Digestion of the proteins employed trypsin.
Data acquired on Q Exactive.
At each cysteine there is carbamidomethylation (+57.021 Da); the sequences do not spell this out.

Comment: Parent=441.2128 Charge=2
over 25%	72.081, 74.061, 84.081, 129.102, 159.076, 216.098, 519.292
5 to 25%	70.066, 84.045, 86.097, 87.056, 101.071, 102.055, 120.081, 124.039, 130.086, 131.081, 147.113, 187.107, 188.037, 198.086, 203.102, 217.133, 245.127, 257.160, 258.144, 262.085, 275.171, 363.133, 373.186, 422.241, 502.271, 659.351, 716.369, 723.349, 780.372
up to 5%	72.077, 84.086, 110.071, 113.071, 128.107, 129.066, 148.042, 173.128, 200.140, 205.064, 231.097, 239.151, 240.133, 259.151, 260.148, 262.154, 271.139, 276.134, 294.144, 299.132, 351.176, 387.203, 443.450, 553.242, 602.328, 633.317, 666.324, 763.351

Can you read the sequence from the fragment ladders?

In neutral form, the 2+ precursor at m/z 441.2128 has a mass of 880.411 Da.

Series: y; read from: C-terminus; start: water plus a proton (19.018):
y1 147.113: +128.095 = K
y2 275.171: +128.058 = Q
y3 422.241: +147.070 = F
y4 519.292: +97.051 = P
y5 666.324: +147.032 = M(+15.99)
y6 723.349: +57.025 = G
y7 780.372: +57.023 = G
From the final y ion to the full peptide (MH+): 101.05 = T

b fragments, read from the N-terminus, starting with one proton (1.007):
b2 159.076: +158.069 = perhaps A + S, or G + T (order unknown)
b3 216.098: +57.022 = G
b4 363.133: +147.035 = M(+15.99)

The spectrum matches TGGM[+15.9949]PFQK, whose calculated mass is 880.411 Da.

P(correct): 0.99
Labelled peaks: 70.066 imm. P, 74.061 a1, 84.045 imm. Q-NH3, 84.081 imm. K-NH3, 101.071 imm. Q, 120.081 imm. F, 129.102 y1-H2O, 130.086 y1-NH3, 131.081 a2, 147.113 y1, 159.076 b2, 198.086 b3-H2O, 205.064 int(GM[+15.9949]), 216.098 b3, 217.133 int(PF-CO), 245.127 int(PF), 257.160 y2-H2O, 258.144 y2-NH3, 260.148 y4++, 262.085 int(GGM[+15.9949]), 275.171 y2, 276.134 int(FQ), 299.132 b4-CH4SO, 363.133 b4, 373.186 int(PFQ), 422.241 y3, 502.271 y4-NH3, 519.292 y4, 602.328 y5-CH4SO, 659.351 y6-CH4SO, 666.324 y5, 716.369 y7-CH4SO, 723.349 y6, 763.351 y7-NH3, 780.372 y7